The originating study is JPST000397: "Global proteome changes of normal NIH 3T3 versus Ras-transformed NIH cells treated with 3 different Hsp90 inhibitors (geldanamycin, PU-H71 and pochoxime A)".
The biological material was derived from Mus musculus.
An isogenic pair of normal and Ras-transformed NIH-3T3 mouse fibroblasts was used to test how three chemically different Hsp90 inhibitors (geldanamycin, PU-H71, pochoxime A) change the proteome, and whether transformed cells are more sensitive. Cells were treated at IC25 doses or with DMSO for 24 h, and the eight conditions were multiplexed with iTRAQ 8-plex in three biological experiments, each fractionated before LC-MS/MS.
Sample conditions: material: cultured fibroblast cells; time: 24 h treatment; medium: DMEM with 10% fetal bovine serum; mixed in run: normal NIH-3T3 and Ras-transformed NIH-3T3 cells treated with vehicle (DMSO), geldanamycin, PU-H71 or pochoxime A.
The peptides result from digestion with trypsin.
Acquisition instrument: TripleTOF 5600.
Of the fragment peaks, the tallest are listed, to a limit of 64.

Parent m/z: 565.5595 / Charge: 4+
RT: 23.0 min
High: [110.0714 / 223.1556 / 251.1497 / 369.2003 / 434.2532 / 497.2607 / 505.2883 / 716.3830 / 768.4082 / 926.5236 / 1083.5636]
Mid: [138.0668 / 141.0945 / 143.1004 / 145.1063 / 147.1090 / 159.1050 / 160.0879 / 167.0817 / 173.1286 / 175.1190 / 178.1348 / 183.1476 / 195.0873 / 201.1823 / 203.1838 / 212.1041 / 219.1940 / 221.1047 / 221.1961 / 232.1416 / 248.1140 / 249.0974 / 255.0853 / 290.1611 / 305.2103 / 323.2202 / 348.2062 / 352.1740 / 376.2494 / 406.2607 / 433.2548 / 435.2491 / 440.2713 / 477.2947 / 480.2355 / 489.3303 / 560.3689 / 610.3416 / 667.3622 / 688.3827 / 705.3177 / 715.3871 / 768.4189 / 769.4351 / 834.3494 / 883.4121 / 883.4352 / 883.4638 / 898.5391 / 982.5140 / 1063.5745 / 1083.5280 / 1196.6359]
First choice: [+304.2054]-EAPNPIHLTVDTGLQHGR (prob. 99%)
Molecular formula: C91[13C]7H159N30[15N]O30; Monoisotopic mass: 2258.2074 Da; Share of listed intensity explained: 70%
Fragment assignments:
175.1190	y1
232.1416	y2
369.2003	y3
497.2607	y4
610.3416	y5
667.3622	y6
768.4082	y7
883.4352	y8
982.5140	y9
1083.5636	y10
1196.6359	y11
434.2532	b1
505.2883	b2
716.3830	b4
926.5236	b6
1063.5745	b7
352.1740	y3-NH3
480.2355	y4-NH3
715.3871	y13-NH3^2
406.2607	a1
477.2947	a2
195.0873	int(HG)
212.1041	int(PN)
223.1556	int(IH-CO)
251.1497	int(IH)
110.0714	immonium H
305.2103	whole tag